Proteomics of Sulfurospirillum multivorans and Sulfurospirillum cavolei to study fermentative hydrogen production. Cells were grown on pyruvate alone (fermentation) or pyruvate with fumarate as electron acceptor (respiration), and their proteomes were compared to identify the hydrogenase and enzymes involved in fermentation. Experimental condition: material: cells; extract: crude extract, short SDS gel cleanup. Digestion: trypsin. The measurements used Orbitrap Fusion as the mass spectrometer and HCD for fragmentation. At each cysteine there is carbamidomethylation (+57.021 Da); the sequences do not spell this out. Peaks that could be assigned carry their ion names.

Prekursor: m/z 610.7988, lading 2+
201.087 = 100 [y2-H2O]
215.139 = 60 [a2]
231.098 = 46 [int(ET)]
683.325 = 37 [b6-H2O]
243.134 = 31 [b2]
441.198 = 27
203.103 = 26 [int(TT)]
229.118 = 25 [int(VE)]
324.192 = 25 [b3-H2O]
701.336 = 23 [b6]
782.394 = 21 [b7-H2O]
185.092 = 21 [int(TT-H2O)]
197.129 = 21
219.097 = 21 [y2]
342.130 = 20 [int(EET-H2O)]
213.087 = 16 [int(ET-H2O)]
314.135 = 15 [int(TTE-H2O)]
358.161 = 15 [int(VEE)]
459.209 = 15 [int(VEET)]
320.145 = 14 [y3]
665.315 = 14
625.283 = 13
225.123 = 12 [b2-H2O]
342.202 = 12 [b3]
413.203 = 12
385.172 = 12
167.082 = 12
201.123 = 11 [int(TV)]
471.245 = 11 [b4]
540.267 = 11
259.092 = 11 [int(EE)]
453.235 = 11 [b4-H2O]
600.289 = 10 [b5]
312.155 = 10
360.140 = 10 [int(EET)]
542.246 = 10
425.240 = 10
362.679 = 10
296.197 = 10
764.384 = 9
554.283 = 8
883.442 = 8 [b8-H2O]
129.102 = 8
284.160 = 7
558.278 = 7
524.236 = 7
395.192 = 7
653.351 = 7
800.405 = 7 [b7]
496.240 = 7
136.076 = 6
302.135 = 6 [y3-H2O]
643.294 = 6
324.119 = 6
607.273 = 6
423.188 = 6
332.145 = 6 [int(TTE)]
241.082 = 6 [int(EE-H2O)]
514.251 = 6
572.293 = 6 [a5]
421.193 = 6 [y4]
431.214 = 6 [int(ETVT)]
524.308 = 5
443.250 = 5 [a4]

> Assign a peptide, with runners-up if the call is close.
EIVEETVTTEA - confident

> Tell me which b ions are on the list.
b2, b3, b4, b5, b6 and b7.

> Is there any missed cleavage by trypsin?
Count: 0.

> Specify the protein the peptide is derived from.
Small ribosomal subunit protein bS6 (rpsF, A0AA86AKC3, Sulfurospirillum multivorans), residues 125 to 135.

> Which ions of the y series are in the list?
y2, y3 and y4.